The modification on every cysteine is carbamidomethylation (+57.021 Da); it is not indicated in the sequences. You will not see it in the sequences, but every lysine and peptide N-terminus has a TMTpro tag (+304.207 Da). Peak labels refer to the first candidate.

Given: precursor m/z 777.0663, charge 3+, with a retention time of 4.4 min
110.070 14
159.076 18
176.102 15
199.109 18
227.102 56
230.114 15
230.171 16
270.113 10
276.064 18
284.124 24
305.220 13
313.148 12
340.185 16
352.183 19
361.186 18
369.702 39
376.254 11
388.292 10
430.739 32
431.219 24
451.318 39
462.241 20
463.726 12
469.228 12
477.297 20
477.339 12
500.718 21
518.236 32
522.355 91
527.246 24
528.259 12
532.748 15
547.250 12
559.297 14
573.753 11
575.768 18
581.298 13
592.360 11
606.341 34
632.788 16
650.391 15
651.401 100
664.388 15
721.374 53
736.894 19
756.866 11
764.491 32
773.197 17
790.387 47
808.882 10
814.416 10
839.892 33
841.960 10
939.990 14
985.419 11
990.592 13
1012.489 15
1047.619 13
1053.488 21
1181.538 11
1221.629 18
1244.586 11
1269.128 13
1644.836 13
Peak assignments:
651.401,y3
522.355,y2
721.374,b4
451.318,y1
606.341,b3
764.491,y4
284.124,int. GPE
1053.488,b7
477.297,b2
340.185,int. PEL
230.114,int. ATG
990.592,y6
1047.619,y7
469.228,int. PELE
1181.538,b9
376.254,b1
Putative IDs:
#1 ATEDCATGATGPELEAK, 99%
Molecular formula: C85[13C]14H163N21[15N]4O36S | Error: +0.3 ppm | Bonds covered: 12 of 16 | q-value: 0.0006 | From protein: Paralemmin-3 (PALM3, A6NDB9) | Order not fixed by the main ion series: C5-T7, G8-A9, P12-E13

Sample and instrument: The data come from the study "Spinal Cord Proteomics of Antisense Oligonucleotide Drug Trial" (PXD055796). Sample: Homo sapiens. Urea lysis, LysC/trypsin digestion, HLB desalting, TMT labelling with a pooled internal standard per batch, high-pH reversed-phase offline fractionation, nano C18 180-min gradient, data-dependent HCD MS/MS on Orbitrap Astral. Experimental condition: run type: fraction series; material: spinal cord tissue; extract: high-pH reversed-phase peptide fraction; fraction: 43. Proteolytic enzyme: trypsin. Instrument: Orbitrap Astral; fragmentation: HCD.